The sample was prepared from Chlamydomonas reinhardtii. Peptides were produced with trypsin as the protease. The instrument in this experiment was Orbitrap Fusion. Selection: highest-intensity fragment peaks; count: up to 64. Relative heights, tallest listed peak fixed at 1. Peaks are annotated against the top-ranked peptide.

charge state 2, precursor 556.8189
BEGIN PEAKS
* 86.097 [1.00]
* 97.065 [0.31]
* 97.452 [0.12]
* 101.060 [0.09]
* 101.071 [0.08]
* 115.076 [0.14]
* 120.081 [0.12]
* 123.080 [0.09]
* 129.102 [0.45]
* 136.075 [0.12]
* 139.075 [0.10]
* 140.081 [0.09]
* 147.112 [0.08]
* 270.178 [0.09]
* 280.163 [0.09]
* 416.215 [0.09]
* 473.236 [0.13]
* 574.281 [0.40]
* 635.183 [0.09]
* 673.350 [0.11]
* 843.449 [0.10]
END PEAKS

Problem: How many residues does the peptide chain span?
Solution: It contains 12 residues.

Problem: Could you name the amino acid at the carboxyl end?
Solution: K, lysine.

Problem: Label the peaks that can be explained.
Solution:
- y1+ +K, 147.112
- y4+ +PDG, 416.215
- y5+ +G, 473.236
- y6+ +T, 574.281
- y7+ +V, 673.350
- y9+ +GL, 843.449
- b3+ +GVL, 270.178
- a2+, 129.102
- imm. L/I, 86.097

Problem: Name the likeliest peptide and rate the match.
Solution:
* GVLGLVTGPDGK | confident

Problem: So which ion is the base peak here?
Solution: For m/z 86.097, the assignment is imm. L/I: the immonium ion of leucine or isoleucine.

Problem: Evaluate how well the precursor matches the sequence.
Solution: That is an error of -0.4 ppm, since the calculated m/z is 556.8191.